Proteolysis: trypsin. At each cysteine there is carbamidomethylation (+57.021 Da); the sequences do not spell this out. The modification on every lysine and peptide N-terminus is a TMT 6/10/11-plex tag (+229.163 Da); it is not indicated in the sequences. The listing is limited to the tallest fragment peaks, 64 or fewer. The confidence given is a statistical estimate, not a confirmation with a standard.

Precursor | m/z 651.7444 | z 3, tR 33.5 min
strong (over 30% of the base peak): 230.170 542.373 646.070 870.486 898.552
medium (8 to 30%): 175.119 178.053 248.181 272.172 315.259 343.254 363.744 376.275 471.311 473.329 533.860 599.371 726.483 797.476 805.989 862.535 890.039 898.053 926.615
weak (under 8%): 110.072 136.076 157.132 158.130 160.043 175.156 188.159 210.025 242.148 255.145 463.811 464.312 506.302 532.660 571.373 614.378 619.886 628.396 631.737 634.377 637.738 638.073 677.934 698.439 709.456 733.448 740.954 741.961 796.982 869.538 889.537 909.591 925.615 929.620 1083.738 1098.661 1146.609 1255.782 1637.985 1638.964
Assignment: LQQVGDKPRPK
Chance of being right: 0.99
PTMs: only the fixed ones
Error: -1.3 ppm
Observed mass: 1952.211 Da
Order taken from the database: G5-D6, P8-R9
Peak identities:
- 376.28: y1
- 473.33: y2
- 726.48: y4
- 363.74: y4^2
- 1083.74: y5
- 542.37: y5^2
- 1255.78: y7
- 628.40: y7^2
- 677.93: y8^2
- 741.96: y9^2
- 805.99: y10^2
- 343.25: b1
- 471.31: b2
- 599.37: b3
- 698.44: b4
- 870.49: b6
- 614.38: b7^2
- 740.95: b9^2
- 709.46: y4-17
- 533.86: y5-17^2
- 619.89: y7-17^2
- 733.45: y9-17^2
- 796.98: y10-18^2
- 797.48: y10-17^2
- 315.26: a1
- 571.37: a3
- 646.07: prec-17^3
- 230.17: intact tag